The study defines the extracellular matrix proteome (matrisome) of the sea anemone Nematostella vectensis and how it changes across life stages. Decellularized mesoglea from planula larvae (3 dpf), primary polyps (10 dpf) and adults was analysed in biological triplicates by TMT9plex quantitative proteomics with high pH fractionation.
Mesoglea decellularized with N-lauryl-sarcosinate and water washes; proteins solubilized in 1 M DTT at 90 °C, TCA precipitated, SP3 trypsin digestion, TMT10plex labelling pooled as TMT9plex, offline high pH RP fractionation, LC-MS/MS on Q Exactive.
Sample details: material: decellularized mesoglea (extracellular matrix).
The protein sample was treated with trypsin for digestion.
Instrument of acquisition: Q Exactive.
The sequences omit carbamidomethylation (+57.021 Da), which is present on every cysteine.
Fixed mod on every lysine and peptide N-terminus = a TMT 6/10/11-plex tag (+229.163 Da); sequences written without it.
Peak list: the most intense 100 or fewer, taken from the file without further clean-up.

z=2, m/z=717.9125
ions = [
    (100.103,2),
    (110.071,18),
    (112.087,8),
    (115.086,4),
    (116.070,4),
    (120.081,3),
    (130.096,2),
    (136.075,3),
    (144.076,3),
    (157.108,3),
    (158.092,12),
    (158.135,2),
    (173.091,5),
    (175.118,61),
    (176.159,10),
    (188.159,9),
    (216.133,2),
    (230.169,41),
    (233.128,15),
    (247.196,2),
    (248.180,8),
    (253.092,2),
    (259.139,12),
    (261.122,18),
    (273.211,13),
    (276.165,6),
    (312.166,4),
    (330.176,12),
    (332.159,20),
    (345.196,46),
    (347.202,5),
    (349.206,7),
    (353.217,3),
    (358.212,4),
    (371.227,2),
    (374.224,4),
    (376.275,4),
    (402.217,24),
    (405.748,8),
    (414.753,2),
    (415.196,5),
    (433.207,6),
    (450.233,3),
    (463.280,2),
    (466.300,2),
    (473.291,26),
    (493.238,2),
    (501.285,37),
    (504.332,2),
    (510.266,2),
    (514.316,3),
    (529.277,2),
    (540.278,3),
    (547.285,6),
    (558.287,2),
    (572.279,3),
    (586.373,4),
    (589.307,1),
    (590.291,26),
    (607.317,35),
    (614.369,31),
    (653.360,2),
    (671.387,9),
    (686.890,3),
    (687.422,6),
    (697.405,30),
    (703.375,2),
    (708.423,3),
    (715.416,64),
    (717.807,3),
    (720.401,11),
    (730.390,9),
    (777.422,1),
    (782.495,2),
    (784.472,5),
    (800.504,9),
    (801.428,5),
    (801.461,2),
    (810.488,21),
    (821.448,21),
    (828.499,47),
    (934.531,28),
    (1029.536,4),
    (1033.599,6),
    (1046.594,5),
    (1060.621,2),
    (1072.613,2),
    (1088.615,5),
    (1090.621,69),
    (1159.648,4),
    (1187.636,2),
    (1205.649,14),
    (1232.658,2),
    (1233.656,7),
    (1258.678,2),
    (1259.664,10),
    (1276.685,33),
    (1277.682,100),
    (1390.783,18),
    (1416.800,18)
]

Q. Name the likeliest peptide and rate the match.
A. DGVLTIPYATR (0.99)

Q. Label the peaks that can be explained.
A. 175.118 is y1 +R; 276.165 is y2 +T; 347.202 is y3 +A; 510.266 is y4 +Y; 607.317 is y5 +P; 720.401 is y6 +I; 821.448 is y7 +T; 934.531 is y8 +L; 1033.599 is y9 +V; 1090.621 is y10 +G; 345.196 is b1 +D; 402.217 is b2 +G; 501.285 is b3 +V; 614.369 is b4 +L; 715.416 is b5 +T; 828.499 is b6 +I; 1088.615 is b8 +PY; 1159.648 is b9 +A; 157.108 is y1-H2O; 158.092 is y1-NH3; 259.139 is y2-NH3; 330.176 is y3-NH3; 493.238 is y4-NH3; 589.307 is y5-H2O; 590.291 is y5-NH3; 703.375 is y6-NH3; 1072.613 is y10-H2O; 697.405 is b5-H2O; 810.488 is b6-H2O; 374.224 is a2; 473.291 is a3; 586.373 is a4; 687.422 is a5; 800.504 is a6; 1060.621 is a8; 173.091 is internal-AT; 233.128 is internal-PY-CO; 261.122 is internal-PY; 332.159 is internal-PYA; 371.227 is internal-GVLT; 433.207 is internal-PYAT; 112.087 is imm(R-NH3); 136.075 is imm(Y); 230.169 is tag ion